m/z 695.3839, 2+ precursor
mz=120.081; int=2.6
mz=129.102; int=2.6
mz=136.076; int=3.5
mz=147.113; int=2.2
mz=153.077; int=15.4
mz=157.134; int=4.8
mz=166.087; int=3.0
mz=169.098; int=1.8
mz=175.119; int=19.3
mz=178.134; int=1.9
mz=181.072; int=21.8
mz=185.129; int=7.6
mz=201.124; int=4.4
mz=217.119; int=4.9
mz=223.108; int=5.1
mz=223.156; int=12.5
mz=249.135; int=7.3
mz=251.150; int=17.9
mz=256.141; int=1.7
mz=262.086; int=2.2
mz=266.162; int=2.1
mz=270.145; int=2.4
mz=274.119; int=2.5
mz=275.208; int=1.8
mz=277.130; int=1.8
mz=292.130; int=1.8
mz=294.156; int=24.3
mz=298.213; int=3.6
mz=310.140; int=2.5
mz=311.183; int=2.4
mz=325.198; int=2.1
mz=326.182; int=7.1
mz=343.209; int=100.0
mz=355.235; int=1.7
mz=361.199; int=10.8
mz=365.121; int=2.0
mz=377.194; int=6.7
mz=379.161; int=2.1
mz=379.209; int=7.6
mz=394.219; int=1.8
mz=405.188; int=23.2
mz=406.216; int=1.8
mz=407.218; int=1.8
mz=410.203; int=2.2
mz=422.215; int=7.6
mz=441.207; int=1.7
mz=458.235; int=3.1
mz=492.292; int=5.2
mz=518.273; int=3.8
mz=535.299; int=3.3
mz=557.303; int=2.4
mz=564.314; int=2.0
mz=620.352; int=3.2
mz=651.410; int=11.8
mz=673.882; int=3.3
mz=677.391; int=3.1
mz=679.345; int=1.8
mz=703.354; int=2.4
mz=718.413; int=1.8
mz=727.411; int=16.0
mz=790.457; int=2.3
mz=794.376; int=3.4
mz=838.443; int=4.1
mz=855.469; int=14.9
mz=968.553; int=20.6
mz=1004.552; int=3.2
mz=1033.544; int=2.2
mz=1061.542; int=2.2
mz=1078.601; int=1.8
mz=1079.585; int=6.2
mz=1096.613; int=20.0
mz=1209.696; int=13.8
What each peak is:
mz,ion
175.119,y1
343.209,y3
458.235,y4
557.303,y5
727.411,y7
855.469,y8
968.553,y9
1096.613,y10
1209.696,y11
181.072,b1
294.156,b2
422.215,b3
535.299,b4
325.198,y3-H2O
326.182,y3-NH3
441.207,y4-NH3
838.443,y8-NH3
1078.601,y10-H2O
1079.585,y10-NH3
405.188,b3-NH3
518.273,b4-NH3
703.354,b6-NH3
153.077,a1
266.162,a2
394.219,a3
169.098,PA internal
355.235,LQL internal
Possible peptides:
1. [+43.0058]-HLQLQGLVDPAR, probability 0.99
PTMs: carbamylation on the N-terminus
Chemical formula: C60H100N20O18
Monoisotopic mass: 1388.7524 Da
Precursor mass error: +0.6 ppm
Explained intensity: 65%
Bonds covered: 9 of 11
Protein match: Valine--tRNA ligase (VARS1, P26640)
Protein positions: 1188-1199
Measured neutral mass: 1388.753 Da
Order not shown by the fragments: G6-L7, P10-A11

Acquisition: The sample derives from Homo sapiens. Conditions of this sample: clinical group: histologically normal; time: adult; material: monocytes; extract: basic reversed-phase peptide fractionation; method: basic reversed-phase fractionation, LTQ Orbitrap Elite; fraction: 26. Fragmentation | HCD.